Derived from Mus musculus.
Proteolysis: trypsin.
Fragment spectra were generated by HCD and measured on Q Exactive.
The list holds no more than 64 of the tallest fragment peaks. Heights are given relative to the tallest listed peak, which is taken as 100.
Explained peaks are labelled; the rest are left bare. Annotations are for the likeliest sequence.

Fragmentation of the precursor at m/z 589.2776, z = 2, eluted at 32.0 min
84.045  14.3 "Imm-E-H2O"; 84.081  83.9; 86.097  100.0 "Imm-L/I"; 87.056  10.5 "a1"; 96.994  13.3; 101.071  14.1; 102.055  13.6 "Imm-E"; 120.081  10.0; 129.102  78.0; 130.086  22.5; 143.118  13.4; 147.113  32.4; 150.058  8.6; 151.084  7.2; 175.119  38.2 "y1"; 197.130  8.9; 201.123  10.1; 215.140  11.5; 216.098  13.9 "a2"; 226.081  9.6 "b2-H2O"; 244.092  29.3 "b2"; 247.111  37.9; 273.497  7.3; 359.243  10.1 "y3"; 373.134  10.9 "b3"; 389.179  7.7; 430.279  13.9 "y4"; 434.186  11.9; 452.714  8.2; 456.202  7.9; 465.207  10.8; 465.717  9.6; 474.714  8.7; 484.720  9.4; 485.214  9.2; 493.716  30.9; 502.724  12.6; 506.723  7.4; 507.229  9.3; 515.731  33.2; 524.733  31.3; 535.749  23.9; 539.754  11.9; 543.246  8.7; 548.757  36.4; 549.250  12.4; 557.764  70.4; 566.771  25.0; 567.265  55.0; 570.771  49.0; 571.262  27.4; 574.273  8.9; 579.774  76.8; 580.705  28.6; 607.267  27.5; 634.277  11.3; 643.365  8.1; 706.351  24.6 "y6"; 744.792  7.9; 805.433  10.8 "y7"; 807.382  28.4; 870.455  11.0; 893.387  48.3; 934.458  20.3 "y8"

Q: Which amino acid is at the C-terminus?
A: R (arginine).

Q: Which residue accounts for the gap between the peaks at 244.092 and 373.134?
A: The separation is 129.042, consistent with glutamate (E) at residue mass 129.043.

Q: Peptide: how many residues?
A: It contains 10 residues.

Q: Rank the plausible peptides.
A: NEEVM[Oxidation]EAALR (99%)